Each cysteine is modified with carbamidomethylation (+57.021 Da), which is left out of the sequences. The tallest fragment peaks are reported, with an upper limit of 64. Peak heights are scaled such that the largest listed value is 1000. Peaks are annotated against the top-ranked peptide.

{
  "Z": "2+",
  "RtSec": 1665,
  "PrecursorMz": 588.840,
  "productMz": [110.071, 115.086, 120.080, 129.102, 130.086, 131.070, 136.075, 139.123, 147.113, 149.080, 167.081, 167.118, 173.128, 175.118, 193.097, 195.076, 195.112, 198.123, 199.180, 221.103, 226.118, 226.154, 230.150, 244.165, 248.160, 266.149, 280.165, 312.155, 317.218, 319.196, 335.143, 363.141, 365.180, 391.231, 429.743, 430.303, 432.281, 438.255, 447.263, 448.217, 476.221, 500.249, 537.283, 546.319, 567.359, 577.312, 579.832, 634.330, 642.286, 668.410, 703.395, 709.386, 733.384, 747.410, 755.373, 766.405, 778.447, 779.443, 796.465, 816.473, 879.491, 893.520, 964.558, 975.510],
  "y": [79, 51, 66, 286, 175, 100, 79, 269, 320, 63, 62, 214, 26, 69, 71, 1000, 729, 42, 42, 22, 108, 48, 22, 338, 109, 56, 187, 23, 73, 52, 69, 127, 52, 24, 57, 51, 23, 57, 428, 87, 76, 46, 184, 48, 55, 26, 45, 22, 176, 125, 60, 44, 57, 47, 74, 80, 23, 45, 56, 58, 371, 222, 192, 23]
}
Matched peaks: 147.113 y1+, 317.218 y3+, 430.303 y4+, 567.359 y5+, 668.410 y6+, 796.465 y7+, 893.520 y8+, 447.263 y8++, 964.558 y9+, 129.102 y1-H2O+, 130.086 y1-NH3+, 779.443 y7-NH3+, 438.255 y8-H2O++, 195.112 b2-H2O+, 266.149 b3-H2O+, 579.832 precursor-H2O++, 226.118 internal GAP, 577.312 internal PQTHL, 634.330 internal PQTHLG, 110.071 H immonium
Sequence: (+42.01)-LGAPQTHLGLK
Reliability: very strong
Elemental formula: C53H89N15O15 | Calculated mass: 1175.6663 Da | Share of listed intensity explained: 40% | Bond coverage: 8 of 10 | Neutral mass: 1175.665 Da

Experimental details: The sample originates from Homo sapiens. Fragmentation used: HCD.